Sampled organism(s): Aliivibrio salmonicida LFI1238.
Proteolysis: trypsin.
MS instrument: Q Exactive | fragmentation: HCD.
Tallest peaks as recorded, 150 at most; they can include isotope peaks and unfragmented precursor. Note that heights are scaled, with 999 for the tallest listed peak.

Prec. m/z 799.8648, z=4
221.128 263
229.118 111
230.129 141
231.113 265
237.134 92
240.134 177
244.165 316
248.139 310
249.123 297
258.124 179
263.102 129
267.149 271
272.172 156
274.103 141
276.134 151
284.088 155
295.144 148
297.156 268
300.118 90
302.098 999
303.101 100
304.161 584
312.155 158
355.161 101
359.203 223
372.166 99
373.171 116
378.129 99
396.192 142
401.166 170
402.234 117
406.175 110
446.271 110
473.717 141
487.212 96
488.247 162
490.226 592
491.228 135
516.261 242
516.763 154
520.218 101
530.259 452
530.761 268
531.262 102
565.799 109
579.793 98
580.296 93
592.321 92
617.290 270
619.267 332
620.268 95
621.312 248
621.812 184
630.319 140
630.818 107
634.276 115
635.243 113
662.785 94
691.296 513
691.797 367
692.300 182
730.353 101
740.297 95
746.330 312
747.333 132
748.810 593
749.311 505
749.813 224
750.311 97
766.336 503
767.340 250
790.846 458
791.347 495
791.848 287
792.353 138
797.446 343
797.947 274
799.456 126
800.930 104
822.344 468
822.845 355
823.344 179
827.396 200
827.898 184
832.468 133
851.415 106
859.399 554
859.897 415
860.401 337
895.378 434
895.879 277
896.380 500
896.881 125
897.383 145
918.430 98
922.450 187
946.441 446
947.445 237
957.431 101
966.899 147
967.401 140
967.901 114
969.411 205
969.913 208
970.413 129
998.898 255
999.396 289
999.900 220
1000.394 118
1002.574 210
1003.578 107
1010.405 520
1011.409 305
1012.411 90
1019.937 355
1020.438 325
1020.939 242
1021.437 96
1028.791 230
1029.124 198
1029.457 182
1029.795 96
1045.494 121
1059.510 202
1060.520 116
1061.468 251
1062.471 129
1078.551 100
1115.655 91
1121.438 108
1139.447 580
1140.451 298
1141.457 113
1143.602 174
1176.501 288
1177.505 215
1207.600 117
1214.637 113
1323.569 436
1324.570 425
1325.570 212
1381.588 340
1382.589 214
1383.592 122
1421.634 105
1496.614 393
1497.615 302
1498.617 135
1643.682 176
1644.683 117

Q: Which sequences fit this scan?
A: ISETEKYAHVTFFFN(deam)GGKEDEFEGEER (prob. 0.99)

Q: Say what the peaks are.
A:
y2 304.161
y4 490.226
y5 619.267
y6 766.336
y7 895.378
y8 1010.405
y9 1139.447
y10^2 634.276
y11^2 662.785
y12 1381.588
y12^2 691.296
y13 1496.614
y13^2 748.810
y14 1643.682
y14^2 822.344
y16^2 969.411
y17^2 1019.937
b7 851.415
b8 922.450
b9 1059.510
b9^2 530.259
b10^2 579.793
b11^2 630.319
y9-H2O 1121.438
y13-NH3^2 740.297
b3-H2O 312.155
b11-H2O^2 621.312
internal-KED-H2O 355.161
internal-YAH 372.166
internal-KED 373.171
internal-TFF 396.192
y4 iso1 491.228
b9^2 iso1 530.761
b9^2 iso2 531.262
b10^2 iso1 580.296
y5 iso1 620.268
b11-H2O^2 iso1 621.812
b11^2 iso1 630.818
y12^2 iso1 691.797
y12^2 iso2 692.300
y13^2 iso1 749.311
y13^2 iso2 749.813
y13^2 iso3 750.311
y6 iso1 767.340
y14^2 iso1 822.845
y14^2 iso2 823.344
y16^2 iso1 969.913
y16^2 iso2 970.413
y8 iso1 1011.409
y8 iso2 1012.411
y17^2 iso1 1020.438
y17^2 iso2 1020.939
y17^2 iso3 1021.437
b9 iso1 1060.520
y9 iso1 1140.451
y9 iso2 1141.457
y12 iso1 1382.589
y12 iso2 1383.592
y13 iso1 1497.615
y13 iso2 1498.617
y14 iso1 1644.683